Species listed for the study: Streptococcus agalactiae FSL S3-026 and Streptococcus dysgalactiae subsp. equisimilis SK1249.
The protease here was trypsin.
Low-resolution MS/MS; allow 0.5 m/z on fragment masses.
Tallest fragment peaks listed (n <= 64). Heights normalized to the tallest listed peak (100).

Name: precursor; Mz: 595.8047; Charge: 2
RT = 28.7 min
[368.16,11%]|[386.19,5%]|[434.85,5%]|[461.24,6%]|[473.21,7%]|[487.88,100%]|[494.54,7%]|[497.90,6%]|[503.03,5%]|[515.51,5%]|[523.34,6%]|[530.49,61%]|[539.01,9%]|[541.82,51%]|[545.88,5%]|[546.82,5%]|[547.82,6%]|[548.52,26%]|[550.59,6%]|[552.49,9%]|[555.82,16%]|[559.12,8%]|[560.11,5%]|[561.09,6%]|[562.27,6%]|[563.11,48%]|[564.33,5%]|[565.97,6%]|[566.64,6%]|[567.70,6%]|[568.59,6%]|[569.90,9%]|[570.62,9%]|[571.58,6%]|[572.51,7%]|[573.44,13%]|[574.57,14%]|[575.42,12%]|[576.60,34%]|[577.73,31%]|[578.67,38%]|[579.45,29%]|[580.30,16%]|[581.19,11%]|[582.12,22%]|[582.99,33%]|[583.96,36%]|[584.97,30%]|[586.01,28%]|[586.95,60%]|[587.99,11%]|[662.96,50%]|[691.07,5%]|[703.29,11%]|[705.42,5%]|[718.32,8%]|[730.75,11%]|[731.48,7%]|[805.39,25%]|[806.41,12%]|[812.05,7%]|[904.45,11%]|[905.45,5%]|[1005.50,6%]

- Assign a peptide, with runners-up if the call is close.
  1. NATVSGTVGQEK [99%]

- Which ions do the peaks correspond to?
  586.95	precursor-H2O++
805.39	y8
806.41	y8 isotope
368.16	b4-H2O
904.45	y9
539.01	y11++
718.32	y7
473.21	b5
1005.50	y10
461.24	y4
905.45	y9 isotope